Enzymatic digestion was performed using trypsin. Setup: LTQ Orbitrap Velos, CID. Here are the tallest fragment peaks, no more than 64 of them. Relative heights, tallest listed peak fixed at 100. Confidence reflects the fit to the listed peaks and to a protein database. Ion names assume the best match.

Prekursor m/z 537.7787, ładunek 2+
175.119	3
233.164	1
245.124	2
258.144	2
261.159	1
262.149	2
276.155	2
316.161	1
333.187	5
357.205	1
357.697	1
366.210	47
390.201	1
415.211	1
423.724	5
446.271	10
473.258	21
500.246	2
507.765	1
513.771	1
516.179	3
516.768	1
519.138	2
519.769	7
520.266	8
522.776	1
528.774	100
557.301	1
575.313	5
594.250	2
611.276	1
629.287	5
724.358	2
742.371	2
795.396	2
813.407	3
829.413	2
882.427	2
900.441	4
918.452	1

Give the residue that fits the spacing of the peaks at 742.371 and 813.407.
The gap amounts to 71.036; the matching residue is alanine (A) at residue mass 71.037.

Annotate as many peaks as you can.
| m/z | ion |
|---|---|
| 528.774 | precursor-H2O^2+ |
| 366.210 | y6^2+ |
| 473.258 | y8^2+ |
| 446.271 | y4 |
| 333.187 | y3 |
| 423.724 | y7^2+ |
| 629.287 | b5 |
| 575.313 | y5 |
| 900.441 | b8 |
| 813.407 | b7 |
| 175.119 | y1 |
| 742.371 | b6 |
| 829.413 | y7-NH3 |
| 795.396 | b7-H2O |
| 882.427 | b8-H2O |
| 500.246 | b4 |
| 262.149 | y2 |
| 724.358 | b6-H2O |
| 245.124 | y2-NH3 |
| 357.205 | y6-H2O^2+ |
| 557.301 | y5-H2O |
| 415.211 | y7-NH3^2+ |
| 316.161 | y3-NH3 |
| 357.697 | y6-NH3^2+ |
| 611.276 | b5-H2O |

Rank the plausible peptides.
{"EVDREIASR": "99%"}

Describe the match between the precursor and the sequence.
Calculated m/z 537.7805 implies an error of -3.4 ppm.

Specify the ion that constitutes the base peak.
The m/z 528.774 peak is precursor-H2O^2+, meaning the whole peptide after loss of water.

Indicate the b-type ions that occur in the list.
b4, b5, b6, b7 and b8.

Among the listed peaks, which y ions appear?
y1, y2, y3, y4, y5, y6, y7 and y8.